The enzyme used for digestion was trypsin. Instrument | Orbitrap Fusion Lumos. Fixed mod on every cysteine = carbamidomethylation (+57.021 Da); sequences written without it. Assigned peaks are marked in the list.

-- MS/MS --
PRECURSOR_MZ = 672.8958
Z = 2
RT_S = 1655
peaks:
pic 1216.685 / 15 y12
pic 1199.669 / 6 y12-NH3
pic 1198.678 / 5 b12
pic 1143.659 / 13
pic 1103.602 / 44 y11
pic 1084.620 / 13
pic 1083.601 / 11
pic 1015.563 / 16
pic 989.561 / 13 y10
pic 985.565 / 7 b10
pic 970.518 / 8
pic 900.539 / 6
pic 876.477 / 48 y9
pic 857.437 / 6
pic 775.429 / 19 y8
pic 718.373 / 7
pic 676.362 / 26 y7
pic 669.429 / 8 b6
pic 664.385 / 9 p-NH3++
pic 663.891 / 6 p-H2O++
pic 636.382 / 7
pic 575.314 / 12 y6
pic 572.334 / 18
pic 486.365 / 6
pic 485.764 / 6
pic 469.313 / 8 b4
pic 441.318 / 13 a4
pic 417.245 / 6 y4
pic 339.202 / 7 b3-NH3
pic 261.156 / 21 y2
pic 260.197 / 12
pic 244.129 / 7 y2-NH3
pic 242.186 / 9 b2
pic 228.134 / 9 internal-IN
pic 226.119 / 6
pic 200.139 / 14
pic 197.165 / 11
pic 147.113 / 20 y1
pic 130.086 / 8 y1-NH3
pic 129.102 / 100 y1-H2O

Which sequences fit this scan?
KINITVTGTGVNK 99%
Further peaks fit a co-eluting peptide: AKKDDEAVLLIK (2+, m/z 671.90): b2 200.139, y2 260.197, y4 486.365, b8 857.437, y8 900.539, b9 970.518, y9 1015.563, b10 1083.601, y10 1143.659